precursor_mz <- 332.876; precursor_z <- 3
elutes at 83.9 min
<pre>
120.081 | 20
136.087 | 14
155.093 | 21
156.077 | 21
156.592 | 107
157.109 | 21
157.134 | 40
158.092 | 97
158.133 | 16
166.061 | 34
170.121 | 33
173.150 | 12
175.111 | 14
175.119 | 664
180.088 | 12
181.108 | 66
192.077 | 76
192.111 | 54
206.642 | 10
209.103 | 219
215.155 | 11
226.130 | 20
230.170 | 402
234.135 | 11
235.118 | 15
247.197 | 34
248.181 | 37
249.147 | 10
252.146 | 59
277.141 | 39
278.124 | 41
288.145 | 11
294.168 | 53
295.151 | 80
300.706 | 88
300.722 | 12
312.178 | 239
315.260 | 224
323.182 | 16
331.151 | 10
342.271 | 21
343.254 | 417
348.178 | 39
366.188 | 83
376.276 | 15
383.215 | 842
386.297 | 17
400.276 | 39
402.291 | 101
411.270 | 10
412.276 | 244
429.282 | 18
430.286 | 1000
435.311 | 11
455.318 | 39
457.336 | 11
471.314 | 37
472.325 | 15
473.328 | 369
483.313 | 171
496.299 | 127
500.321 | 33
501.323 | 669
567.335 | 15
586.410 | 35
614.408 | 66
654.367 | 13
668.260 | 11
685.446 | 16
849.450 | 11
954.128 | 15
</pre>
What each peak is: y2^2 at 156.592; y1-H2O at 157.109; y1-NH3 at 158.092; y1 at 175.119; AH-CO internal at 181.108; y3^2 at 192.111; AH internal at 209.103; cleaved tag at 230.170; y2-H2O at 294.168; y2-NH3 at 295.151; y2 at 312.178; a1 at 315.260; b1 at 343.254; y3-NH3 at 366.188; y3 at 383.215; a2 at 402.291; b2-H2O at 412.276; b2 at 430.286; a3 at 473.328; b3-H2O at 483.313; y4 at 496.299; b3 at 501.323; y5 at 567.335; a4 at 586.410; b4 at 614.408; y6 at 654.367; b5 at 685.446
Best match: (tmt)-ISAIAHR - high, 99%
Modifications: a TMT 6/10/11-plex tag on the N-terminus | Matched intensity: 86% | Bonds covered: 6 of 6 | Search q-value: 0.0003 | Neutral mass: 995.606 Da | Order taken from the database: none

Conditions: Derived from Homo sapiens. Conditions of this sample: material: lung tissue; clinical group: never-smoker lung adenocarcinoma without EGFR or ALK alteration; extract: tryptic peptides, high-pH reversed-phase fraction, global proteome; fraction: 10. Enzyme: trypsin. Instrument and fragmentation method: Q Exactive, HCD.